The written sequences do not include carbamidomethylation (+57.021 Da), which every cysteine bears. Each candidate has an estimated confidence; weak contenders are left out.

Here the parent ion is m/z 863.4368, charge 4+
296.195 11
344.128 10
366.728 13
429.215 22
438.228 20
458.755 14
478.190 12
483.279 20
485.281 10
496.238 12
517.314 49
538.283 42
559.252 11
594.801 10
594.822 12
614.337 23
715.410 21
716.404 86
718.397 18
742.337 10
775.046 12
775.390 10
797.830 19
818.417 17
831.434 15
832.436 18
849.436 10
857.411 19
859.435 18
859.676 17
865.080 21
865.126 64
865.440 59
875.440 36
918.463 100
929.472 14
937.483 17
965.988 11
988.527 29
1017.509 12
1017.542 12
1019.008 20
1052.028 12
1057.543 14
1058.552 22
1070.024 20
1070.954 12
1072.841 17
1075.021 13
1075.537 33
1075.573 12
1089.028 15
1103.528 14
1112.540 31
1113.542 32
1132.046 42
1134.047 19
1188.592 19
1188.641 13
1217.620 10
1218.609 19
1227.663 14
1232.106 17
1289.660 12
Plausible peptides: {"KGIAFPTCLSINNYICHFSPLVSDPDMILK": "90%"}
Modified residues: only the fixed ones; Elemental formula: C156H244N38O44S3; Monoisotopic mass: 3449.7186 Da; Error: -0.1 ppm; Intensity explained: 52%; Bond coverage: 12 of 29; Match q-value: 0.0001; Measured neutral mass: 3449.718 Da; Order taken from the database: K1-F5, P6-T7, N13-S19, P20-L21, P25-K30
Fragment ions: 344.128: int. PDM | 429.215: b8-H2O++ | 438.228: b8++ | 517.314: b5 | 538.283: b10++ | 559.252: int. PTCLS | 594.822: b11++ | 614.337: y11++ | 715.410: b7 | 716.404: y6 | 831.434: y7 | 859.435: y22+++ | 875.440: b8 | 918.463: y8 | 988.527: b9 | 1017.542: y9 | 1057.543: b10-H2O | 1058.552: b10-NH3 | 1075.021: y18++ | 1075.573: b10 | 1103.528: b19-H2O++ | 1112.540: b19++ | 1132.046: y19++ | 1188.592: y20++ | 1188.641: b11 | 1217.620: b21++ | 1227.663: y11 | 1232.106: y21++

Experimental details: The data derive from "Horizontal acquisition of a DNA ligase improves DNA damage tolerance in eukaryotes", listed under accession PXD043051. Taxon: Adineta vaga. Recorded for this sample: material: whole animal soluble protein extract. Protein digestion was performed with trypsin. The measurements were made on timsTOF Pro.